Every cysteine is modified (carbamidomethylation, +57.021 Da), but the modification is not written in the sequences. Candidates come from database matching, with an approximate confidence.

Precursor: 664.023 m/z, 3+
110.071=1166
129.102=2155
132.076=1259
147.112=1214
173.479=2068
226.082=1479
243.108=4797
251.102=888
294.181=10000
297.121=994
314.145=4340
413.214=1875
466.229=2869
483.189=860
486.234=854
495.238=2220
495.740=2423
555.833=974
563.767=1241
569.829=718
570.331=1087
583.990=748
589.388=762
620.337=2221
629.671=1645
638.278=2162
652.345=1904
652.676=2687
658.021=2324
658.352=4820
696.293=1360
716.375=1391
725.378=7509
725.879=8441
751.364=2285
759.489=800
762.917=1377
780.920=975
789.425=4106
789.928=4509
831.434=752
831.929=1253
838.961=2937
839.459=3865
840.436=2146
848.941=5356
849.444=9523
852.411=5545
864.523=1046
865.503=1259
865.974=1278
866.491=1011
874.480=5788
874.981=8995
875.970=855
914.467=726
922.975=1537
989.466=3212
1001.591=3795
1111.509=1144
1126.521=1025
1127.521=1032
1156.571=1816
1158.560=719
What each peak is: 110.071 imm. H, 129.102 y1-H2O, 147.112 y1, 226.082 b2-NH3, 243.108 b2, 294.181 y2, 297.121 b3-NH3, 314.145 b3, 413.214 b4, 466.229 y4, 486.234 y9-H2O^2, 495.238 y9^2, 495.740 y9^2 iso1, 563.767 y10^2, 569.829 b10^2, 638.278 y6, 658.021 prec-H2O^3, 658.352 prec-NH3^3, 716.375 y13-H2O^2, 725.378 y13^2, 725.879 y13^2 iso1, 751.364 y7, 762.917 b14^2, 789.425 y14^2, 789.928 y14^2 iso1, 838.961 y15^2, 839.459 y15^2 iso1, 840.436 b16-NH3^2, 848.941 b16^2, 849.444 b16^2 iso1, 852.411 y8, 864.523 b8, 874.480 y16^2, 874.981 y16^2 iso1, 989.466 y9, 1001.591 b9, 1126.521 y10, 1127.521 y10 iso1
Proposed sequence: NQAVKPLLHHTLGDGDFK (confidence 0.99)
Molecular formula: C89H140N26O26 | Matched intensity: 80% | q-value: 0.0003 | Observed mass: 1989.047 Da | Residues the ladder does not order: N1-Q2, P6-L8, G13-D14, G15-D16

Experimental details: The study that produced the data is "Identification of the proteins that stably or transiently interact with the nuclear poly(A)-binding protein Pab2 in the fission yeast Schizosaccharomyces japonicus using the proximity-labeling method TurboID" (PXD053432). The sample originates from Schizosaccharomyces japonicus. Cells lysed in RIPA buffer; biotinylated proteins captured on streptavidin beads, trypsin-digested, desalted on SOLAµ plates; label-free nanoLC-MS/MS (Easy-nLC 1200, 60-min C18 gradient) on Orbitrap Fusion; MaxQuant search. Experimental condition: material: vegetative cells; genotype: Pab2-TurboID fusion; treatment: bait: Pab2-TurboID proximity labeling; extract: streptavidin enrichment of biotinylated proteins. Protein cleavage by trypsin. Acquisition: HCD on Orbitrap Fusion.